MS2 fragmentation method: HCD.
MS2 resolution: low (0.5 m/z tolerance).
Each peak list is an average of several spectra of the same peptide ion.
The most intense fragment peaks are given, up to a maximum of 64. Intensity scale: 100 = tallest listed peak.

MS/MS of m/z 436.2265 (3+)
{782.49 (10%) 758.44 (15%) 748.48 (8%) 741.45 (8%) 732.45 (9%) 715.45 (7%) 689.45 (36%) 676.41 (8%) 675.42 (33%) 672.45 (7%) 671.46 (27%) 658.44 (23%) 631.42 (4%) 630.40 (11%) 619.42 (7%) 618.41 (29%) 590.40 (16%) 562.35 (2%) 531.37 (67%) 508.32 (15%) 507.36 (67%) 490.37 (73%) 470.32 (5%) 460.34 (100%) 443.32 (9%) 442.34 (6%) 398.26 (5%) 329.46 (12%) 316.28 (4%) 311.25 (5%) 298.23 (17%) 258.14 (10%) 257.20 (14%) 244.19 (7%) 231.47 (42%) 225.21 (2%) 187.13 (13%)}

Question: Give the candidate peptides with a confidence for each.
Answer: RWFQGTADAVR
Estimated confidence: very high

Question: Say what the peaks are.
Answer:
mz,ion
257.20,y2-NH3 or y5-H2O^2
329.46,b5-H2O^2
442.34,y4-H2O
443.32,y4-NH3
460.34,y4
490.37,b3
531.37,y5
590.40,a4
618.41,b4
619.42,b4 M+1
671.46,y7-H2O
675.42,b5
676.41,b5 M+1
689.45,y7
758.44,b6-H2O

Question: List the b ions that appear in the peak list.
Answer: b3, b4 and b5.

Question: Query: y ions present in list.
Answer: y4, y5 and y7.

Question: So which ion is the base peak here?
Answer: m/z 460.34 is assigned as y4, that is, the last 4 residues (DAVR), charge 1+.

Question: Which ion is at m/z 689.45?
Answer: It is y7 at m/z 689.45: the last 7 residues (GTADAVR), charge 1+.